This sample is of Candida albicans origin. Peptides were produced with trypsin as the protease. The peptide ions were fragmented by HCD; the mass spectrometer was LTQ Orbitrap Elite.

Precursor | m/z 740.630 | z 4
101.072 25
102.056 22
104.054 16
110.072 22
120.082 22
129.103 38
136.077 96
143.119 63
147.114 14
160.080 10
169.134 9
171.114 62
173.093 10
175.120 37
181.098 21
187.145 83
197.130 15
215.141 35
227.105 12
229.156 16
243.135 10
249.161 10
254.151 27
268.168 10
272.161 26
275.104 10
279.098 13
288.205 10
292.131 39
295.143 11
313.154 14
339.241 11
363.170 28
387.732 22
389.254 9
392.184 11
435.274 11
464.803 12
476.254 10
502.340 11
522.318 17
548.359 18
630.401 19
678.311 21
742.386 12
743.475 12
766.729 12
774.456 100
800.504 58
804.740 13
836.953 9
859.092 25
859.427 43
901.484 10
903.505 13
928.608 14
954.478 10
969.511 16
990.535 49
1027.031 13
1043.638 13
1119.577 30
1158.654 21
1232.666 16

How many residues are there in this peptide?
26 residues.

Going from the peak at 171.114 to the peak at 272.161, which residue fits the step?
Peak-to-peak difference 101.047; matches threonine (T), residue mass 101.048.

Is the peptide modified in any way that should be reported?
No, none.

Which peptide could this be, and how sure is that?
VATLYDMIDHQDATNLDDKGLQLTIR
Confidence in the match: high

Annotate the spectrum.
101.072 = immonium Q | 104.054 = immonium M | 110.072 = immonium H | 136.077 = immonium Y | 143.119 = a2 | 171.114 = b2 | 173.093 = int AT | 175.120 = y1 | 187.145 = int TL-CO | 197.130 = int TL-H2O | 215.141 = int TL | 254.151 = b3-H2O | 272.161 = b3 | 279.098 = int YD | 288.205 = y2 | 389.254 = y3 | 392.184 = int LYD | 464.803 = y8^2+ | 502.340 = y4 | 522.318 = y9^2+ | 630.401 = y5 | 743.475 = y6 | 800.504 = y7 | 804.740 = y21^3+ | 836.953 = y15^2+ | 859.092 = y22^3+ | 859.427 = y22^3+ M+1 | 928.608 = y8 | 969.511 = y17^2+ | 1027.031 = y18^2+ | 1043.638 = y9 | 1158.654 = y10
Probably mixed in: YQALSDPSQLESEPELFIR, 3+, precursor 741.38. Ions: 292.131 = b2 | 363.170 = b3 | 435.274 = y3 | 476.254 = b4 | 548.359 = y4 | 678.311 = b6 | 774.456 = y6 | 903.505 = y7 | 990.535 = y8 | 1119.577 = y9 | 1232.666 = y10